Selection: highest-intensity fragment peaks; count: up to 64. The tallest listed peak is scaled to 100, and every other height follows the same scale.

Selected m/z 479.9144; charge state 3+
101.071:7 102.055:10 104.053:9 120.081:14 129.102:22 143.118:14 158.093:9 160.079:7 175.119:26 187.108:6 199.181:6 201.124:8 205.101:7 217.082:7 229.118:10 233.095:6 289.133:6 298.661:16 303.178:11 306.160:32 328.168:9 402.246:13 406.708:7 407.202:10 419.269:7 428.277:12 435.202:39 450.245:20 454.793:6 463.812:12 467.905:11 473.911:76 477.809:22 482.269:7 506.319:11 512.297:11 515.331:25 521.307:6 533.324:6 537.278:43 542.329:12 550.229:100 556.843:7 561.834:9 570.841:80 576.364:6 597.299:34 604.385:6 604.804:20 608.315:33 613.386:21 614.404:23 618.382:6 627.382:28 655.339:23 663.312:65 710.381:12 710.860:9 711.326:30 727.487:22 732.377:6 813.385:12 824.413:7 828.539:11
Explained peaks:
y1 +R: 175.119
y2 +Q: 303.178
y3 +F: 450.245
y4 +S: 537.278
y5 +A: 608.315
y6 +C: 711.326
y7 +L: 824.413
y11++: 655.339
y1-NH3: 158.093
b4-NH3: 482.269
b5-NH3: 597.299
b5-H2O++: 298.661
b6-NH3: 710.381
b7-NH3: 813.385
b7-H2O++: 406.708
b7-NH3++: 407.202
a1: 101.071
precursor-H2O+++: 473.911
immonium F: 120.081
Leading candidate: QTLRDLCASFQR [more likely than not] / QTLRDICASFQR [less likely]
I/L variants: identical fragment masses.

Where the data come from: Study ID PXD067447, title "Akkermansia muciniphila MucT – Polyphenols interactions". Sample: Akkermansia muciniphila ATCC BAA-835. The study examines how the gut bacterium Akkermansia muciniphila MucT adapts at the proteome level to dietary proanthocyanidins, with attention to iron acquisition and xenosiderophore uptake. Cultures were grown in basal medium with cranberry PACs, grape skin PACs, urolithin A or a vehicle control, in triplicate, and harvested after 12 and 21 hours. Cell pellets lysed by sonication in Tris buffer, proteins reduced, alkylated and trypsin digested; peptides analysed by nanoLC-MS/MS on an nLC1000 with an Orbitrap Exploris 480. Recorded for this sample: strain: MucT (ATCC BAA-835); material: cells; medium: basal medium; treatment: vehicle control; time: 12 h. Protein cleavage by trypsin. Fragmentation by HCD; spectra measured on Orbitrap Exploris 480.